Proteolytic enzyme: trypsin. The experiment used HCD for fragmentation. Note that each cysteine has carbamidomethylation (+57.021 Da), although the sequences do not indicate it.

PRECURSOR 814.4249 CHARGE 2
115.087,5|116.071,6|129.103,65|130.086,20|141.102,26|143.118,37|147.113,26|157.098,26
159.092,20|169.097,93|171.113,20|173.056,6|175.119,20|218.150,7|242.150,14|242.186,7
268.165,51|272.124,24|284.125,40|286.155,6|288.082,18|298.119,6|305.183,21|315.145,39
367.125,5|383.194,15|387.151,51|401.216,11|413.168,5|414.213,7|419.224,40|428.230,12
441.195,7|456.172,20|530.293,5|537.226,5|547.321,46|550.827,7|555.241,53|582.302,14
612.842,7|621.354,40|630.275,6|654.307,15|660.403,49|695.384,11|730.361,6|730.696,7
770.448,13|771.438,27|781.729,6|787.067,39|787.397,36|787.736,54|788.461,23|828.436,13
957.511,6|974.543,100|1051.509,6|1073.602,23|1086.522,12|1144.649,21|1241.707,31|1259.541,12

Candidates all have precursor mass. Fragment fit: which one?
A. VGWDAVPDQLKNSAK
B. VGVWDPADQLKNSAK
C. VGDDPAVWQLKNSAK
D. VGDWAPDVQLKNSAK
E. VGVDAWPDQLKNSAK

Candidate C, VGDDPAVWQLKNSAK.

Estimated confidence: near certain, 99%
Fragment assignments:
mz,ion
129.103,a2+
130.086,y1-NH3+
141.102,int. PA-CO
143.118,int. AV-CO
147.113,y1+
157.098,b2+
159.092,imm. W
169.097,int. PA
171.113,int. AV
173.056,int. GD
218.150,y2+
242.150,int. QL
242.186,int. LK
268.165,int. PAV
272.124,b3+
284.125,int. DPA
286.155,int. VW
288.082,int. GDD
305.183,y3+
315.145,int. WQ
383.194,int. DPAV
387.151,b4+
401.216,y4-H2O+
414.213,int. VWQ
419.224,y4+
428.230,int. WQL
530.293,y5-NH3+
537.226,b6-H2O+
547.321,y5+
555.241,b6+
582.302,int. PAVWQ
612.842,y11-NH3++
621.354,y11++
654.307,b7+
660.403,y6+
695.384,int. PAVWQL
770.448,y7-H2O+
771.438,y7-NH3+
788.461,y7+
957.511,y8-NH3+
974.543,y8+
1073.602,y9+
1144.649,y10+
1241.707,y11+